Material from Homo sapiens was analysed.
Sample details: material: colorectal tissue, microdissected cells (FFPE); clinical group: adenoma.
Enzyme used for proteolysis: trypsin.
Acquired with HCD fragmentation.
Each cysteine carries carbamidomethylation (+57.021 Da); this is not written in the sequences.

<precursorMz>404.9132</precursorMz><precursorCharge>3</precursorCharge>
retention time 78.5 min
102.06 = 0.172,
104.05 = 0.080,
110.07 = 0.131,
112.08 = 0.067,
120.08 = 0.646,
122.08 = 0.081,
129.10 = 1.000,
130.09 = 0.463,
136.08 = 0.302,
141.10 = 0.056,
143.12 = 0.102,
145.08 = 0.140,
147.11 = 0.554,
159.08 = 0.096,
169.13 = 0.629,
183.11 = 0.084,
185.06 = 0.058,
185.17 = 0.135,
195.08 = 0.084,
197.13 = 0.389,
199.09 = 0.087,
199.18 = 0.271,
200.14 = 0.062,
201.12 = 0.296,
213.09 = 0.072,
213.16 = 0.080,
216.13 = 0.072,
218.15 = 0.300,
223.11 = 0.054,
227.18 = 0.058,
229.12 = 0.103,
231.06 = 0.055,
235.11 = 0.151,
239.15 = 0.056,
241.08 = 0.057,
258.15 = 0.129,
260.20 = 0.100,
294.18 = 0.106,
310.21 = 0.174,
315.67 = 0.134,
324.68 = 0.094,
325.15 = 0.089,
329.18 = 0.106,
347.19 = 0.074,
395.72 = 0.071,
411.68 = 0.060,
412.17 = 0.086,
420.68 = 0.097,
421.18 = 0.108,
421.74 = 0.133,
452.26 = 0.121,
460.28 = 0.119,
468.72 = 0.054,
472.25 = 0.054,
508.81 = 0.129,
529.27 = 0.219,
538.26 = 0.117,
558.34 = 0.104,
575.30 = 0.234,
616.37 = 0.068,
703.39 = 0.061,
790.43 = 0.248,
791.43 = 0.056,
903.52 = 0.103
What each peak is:
102.06: Imm-E
129.10: y1-H2O
130.09: y1-NH3
147.11: y1
169.13: a2
185.17: internal VL-CO
197.13: b2
199.18: internal LL-CO
200.14: y2-H2O
201.12: y2-NH3
213.16: internal VL
216.13: internal SK
218.15: y2
227.18: internal LL
229.12: internal DI
310.21: b3
329.18: y3-H2O
347.19: y3
395.72: y7^2
452.26: y8^2
460.28: y4
508.81: y9^2
558.34: y10^2
575.30: y5
703.39: y6
790.43: y7
903.52: y8
Best hit: PVLLSKDIEAK
Estimated confidence: 0.99
Chemical formula: C55H97N13O17
Calculated monoisotopic mass: 1211.7125 Da
Protein: Hypoxia up-regulated protein 1 (HYOU1, Q9Y4L1)
Location: 884-894
Neutral mass: 1211.718 Da
Stretches of unproven order: none